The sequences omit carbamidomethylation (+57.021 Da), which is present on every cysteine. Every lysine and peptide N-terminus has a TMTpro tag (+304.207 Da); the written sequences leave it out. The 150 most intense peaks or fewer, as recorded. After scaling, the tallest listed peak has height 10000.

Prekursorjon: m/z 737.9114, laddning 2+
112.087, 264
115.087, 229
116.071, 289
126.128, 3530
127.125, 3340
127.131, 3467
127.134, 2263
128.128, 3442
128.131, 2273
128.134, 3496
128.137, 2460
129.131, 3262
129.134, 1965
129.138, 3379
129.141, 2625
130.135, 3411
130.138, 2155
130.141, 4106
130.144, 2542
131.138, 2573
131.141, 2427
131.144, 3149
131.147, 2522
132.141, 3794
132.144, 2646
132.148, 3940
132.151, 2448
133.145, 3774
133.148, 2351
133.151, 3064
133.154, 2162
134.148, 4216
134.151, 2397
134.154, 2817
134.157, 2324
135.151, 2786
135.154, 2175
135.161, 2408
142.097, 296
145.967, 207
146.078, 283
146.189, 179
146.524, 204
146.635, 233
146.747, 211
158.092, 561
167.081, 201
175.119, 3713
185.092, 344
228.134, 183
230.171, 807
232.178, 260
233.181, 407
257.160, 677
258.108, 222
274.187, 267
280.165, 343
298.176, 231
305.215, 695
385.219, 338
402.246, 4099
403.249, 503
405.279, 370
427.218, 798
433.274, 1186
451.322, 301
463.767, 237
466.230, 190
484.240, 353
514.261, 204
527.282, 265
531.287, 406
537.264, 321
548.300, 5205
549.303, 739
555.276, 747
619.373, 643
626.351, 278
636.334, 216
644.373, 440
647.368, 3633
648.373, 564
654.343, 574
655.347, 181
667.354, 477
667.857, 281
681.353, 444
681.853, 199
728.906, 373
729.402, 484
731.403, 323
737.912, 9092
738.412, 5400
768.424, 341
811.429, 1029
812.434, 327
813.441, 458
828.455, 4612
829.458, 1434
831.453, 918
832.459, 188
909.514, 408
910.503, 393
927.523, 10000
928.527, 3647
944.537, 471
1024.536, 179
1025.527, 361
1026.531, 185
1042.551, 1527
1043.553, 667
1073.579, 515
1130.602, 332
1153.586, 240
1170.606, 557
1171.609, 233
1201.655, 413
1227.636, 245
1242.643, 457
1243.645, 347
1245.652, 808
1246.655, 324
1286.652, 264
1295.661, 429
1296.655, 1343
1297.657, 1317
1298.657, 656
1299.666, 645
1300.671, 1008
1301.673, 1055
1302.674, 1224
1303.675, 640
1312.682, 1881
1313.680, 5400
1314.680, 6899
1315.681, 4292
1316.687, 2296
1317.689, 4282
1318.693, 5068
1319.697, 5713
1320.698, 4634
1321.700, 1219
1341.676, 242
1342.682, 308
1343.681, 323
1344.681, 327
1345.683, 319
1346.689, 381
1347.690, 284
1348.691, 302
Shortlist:
#1 QDVPSLEGAVR (firm)
Theoretical neutral mass: 1473.8112 Da; Precursor mass error: -2.0 ppm; Bonds covered: 10 of 10; Organism: Homo sapiens; Order taken from the database: none
Marked peaks: 112.087 imm. R-NH3, 126.128 reporter, 127.125 reporter, 127.131 reporter, 127.134 reporter, 128.128 reporter, 128.131 reporter, 128.134 reporter, 128.137 reporter, 129.131 reporter, 129.134 reporter, 129.138 reporter, 129.141 reporter, 130.135 reporter, 130.138 reporter, 130.141 reporter, 130.144 reporter, 131.138 reporter, 131.141 reporter, 131.144 reporter, 131.147 reporter, 132.141 reporter, 132.144 reporter, 132.148 reporter, 132.151 reporter, 133.145 reporter, 133.148 reporter, 133.151 reporter, 133.154 reporter, 134.148 reporter, 134.151 reporter, 134.154 reporter, 134.157 reporter, 135.151 reporter, 135.154 reporter, 135.161 reporter, 158.092 y1-NH3, 167.081 int PS-H2O, 175.119 y1, 185.092 int PS, 228.134 int GAV, 257.160 y2-NH3, 258.108 int EGA, 274.187 y2, 280.165 int PSL-H2O, 298.176 int PSL, 305.215 intact tag, 385.219 y4-NH3, 402.246 y4, 403.249 y4 M+1, 405.279 a1, 427.218 int PSLE, 433.274 b1, 484.240 int PSLEG, 514.261 y5-NH3, 531.287 y5, 548.300 b2, 549.303 b2 M+1, 555.276 int PSLEGA, 619.373 a3, 644.373 y6, 647.368 b3, 648.373 b3 M+1, 728.906 prec-H2O^2+, 729.402 prec-NH3^2+, 731.403 y7, 737.912 prec^2+, 738.412 prec^2+ M+1, 811.429 y8-NH3, 812.434 y8-NH3 M+1, 813.441 b5-H2O, 828.455 y8, 829.458 y8 M+1, 831.453 b5, 832.459 b5 M+1, 909.514 y9-H2O, 910.503 y9-NH3, 927.523 y9, 928.527 y9 M+1, 944.537 b6, 1024.536 y10-H2O, 1025.527 y10-NH3, 1026.531 y10-NH3 M+1, 1042.551 y10, 1043.553 y10 M+1, 1073.579 b7, 1130.602 b8

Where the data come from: Organism(s): Homo sapiens. Recorded for this sample: material: cells. Protease used: trypsin. The data were collected using HCD fragmentation.